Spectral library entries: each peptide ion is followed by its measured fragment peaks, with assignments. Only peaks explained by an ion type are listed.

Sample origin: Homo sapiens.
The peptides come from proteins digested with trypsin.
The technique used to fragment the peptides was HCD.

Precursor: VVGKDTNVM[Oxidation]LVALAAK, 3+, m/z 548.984
129.102	100	y1-H2O
130.086	30	y1-NH3
147.113	44	y1
171.149	49	a2
199.145	14	b2
200.139	8	y2-H2O
201.123	21	y2-NH3
218.149	12	y2
289.187	7	y3
473.310	17	y5
572.378	17	y6
685.462	17	y7
691.902	8	y14-CH4SO++
714.378	13	b7
723.906	14	y14++
832.496	9	y8
Confidence: 99%